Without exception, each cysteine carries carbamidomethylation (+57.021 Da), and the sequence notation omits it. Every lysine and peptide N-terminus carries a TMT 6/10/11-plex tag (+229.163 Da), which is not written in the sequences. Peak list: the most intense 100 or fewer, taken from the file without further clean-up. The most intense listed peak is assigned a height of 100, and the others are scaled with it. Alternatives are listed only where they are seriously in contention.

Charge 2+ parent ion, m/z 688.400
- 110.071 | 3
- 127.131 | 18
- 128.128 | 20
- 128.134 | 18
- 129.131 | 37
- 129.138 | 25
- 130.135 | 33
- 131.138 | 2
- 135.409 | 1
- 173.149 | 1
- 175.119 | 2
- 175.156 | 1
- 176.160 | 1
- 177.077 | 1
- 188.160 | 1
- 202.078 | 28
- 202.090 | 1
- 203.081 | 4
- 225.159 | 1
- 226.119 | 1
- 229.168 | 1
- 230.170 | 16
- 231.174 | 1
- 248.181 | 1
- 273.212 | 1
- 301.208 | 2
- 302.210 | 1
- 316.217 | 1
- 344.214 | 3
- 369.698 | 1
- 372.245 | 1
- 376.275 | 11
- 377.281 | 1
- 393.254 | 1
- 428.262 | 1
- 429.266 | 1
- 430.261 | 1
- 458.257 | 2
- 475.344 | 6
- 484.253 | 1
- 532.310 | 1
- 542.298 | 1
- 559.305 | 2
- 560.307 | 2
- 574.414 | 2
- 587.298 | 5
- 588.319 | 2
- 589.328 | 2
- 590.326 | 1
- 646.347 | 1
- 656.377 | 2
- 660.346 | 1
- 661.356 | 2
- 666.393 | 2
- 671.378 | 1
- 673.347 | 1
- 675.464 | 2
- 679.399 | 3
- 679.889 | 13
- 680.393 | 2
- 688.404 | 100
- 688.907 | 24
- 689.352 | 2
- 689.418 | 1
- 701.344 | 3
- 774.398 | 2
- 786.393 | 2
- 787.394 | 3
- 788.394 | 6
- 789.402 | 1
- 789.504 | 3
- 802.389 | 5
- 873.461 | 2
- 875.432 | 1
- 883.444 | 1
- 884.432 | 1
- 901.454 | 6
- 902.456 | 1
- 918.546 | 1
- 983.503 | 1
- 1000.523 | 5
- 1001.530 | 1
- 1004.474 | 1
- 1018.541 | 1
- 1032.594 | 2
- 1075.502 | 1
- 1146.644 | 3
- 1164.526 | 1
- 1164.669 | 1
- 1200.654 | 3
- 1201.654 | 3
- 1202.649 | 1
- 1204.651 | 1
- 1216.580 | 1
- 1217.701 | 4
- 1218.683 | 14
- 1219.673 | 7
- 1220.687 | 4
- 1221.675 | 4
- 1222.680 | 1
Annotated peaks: y(1) +K (376.275), y(2) +V (475.344), y(3) +V (574.414), y(4) +T (675.464), y(5) +N (789.504), y(6) +E (918.546), y(7) +N (1032.594), b(1) +N (344.214), b(2) +N (458.257), b(3) +E (587.298), b(4) +N (701.344), b(5) +T (802.389), b(6) +V (901.454), b(7) +V (1000.523), b(6)-18 (883.444), b(6)-17 (884.432), b(7)-17 (983.503), a(1) (316.217), a(2) (430.261), a(3) (559.305), a(4) (673.347), a(5) (774.398), a(6) (873.461), p-18^2 (679.399), p-17^2 (679.889), p^2 (688.404), tag ion (230.170), reporter ion (127.131), reporter ion (128.128), reporter ion (128.134), reporter ion (129.131), reporter ion (129.138), reporter ion (130.135), reporter ion (131.138), tag ion iso1 (231.174), y(1) iso1 (377.281), p-17^2 iso1 (680.393), p^2 iso1 (688.907), b(6) iso1 (902.456), b(7) iso1 (1001.530)
Best match: NNENTVVK
Estimated confidence: high
Other candidates: none
Modified residues: only the fixed ones | Chemical formula: C53[13C]8H104N14[15N]2O19 | Intensity explained: 73% | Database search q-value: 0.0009 | Order not fixed by the main ion series: none

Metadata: Sample origin: Chryseobacterium sp. P567. The sample: strain: WX1; material: cells; time: 24 h; medium: doxycycline degradation medium. Proteins were subjected to digestion with trypsin. The spectra come from Orbitrap Exploris 480, and fragmentation was by HCD.